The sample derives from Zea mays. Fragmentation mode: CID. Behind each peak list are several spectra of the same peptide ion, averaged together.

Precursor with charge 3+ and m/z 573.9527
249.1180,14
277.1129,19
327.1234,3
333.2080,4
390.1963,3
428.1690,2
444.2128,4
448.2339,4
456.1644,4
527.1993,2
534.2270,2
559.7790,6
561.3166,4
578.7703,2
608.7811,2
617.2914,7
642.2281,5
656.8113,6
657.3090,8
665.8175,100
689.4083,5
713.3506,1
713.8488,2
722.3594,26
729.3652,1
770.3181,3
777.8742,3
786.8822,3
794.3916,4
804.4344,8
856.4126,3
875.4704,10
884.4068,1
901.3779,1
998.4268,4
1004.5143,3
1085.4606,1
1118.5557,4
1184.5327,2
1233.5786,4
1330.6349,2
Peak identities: 249.12 -> a2+, 277.11 -> b2+, 327.12 -> internal PDN, 333.21 -> y3+, 390.20 -> b3+, 444.21 -> y12+++, 448.23 -> y4+, 456.16 -> internal PDNE, 527.20 -> internal PDNEA, 559.78 -> y10++, 561.32 -> y5+, 608.78 -> y11-NH3++, 617.29 -> y11++, 642.23 -> internal PDNEAD, 656.81 -> y12-H2O++, 657.31 -> y12-NH3++, 665.82 -> y12++, 689.41 -> y6+, 713.35 -> y13-H2O++, 713.85 -> y13-NH3++, 722.36 -> y13++, 777.87 -> y14-H2O++, 786.88 -> y14++, 804.43 -> y7+, 875.47 -> y8+, 1004.51 -> y9+, 1118.56 -> y10+, 1233.58 -> y11+, 1330.63 -> y12+
Proposed peptide: FEIPDNEADKIDSVK, 0.99
Mods: none
Chemical formula: C75H118N18O28
Calculated mass: 1718.8363 Da